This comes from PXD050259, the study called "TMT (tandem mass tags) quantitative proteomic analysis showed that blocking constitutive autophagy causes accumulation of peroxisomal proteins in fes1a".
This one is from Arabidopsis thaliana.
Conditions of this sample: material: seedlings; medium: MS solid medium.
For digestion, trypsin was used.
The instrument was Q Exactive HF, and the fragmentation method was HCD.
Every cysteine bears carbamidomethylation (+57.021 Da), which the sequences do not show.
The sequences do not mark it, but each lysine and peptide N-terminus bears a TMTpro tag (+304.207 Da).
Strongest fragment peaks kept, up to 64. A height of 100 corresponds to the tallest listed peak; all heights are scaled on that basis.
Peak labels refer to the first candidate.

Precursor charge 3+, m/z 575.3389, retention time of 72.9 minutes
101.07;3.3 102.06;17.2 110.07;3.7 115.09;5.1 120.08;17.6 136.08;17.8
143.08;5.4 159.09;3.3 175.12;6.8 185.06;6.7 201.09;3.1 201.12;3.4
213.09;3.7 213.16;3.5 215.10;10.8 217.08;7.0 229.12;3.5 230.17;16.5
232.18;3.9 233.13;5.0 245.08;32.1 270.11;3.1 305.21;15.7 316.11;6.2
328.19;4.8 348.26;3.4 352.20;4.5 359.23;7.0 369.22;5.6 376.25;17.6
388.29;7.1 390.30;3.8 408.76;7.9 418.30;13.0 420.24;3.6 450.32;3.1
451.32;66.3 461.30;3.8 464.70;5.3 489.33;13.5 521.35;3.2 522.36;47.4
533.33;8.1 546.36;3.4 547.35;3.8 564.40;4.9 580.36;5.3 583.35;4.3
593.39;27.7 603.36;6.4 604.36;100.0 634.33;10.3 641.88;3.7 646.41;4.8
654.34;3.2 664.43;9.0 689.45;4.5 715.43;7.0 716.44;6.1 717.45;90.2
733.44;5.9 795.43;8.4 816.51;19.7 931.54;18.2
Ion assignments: Imm-E (102.06) | internal AA-CO (115.09) | internal AA (143.08) | internal EA (201.09) | internal ID-CO (201.12) | internal LV (213.16) | internal VD (215.10) | internal DE-CO (217.08) | internal ID (229.12) | internal DE (245.08) | tag ion (305.21) | internal DEA (316.11) | internal DLV (328.19) | a1 (348.26) | b1 (376.25) | y1 (451.32) | b2 (489.33) | y2 (522.36) | y3 (593.39) | b3 (604.36) | y4 (664.43) | a4 (689.45) | b4 (717.45) | b5 (816.51) | b6 (931.54)
Possible sequences: {"AIDLVDEAAAK": 0.99}
Mods: only the fixed ones; Precursor mass error: -3.7 ppm; Share of listed intensity explained: 69%; Backbone bonds with an ion: 10 of 10; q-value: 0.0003; Order taken from the database: none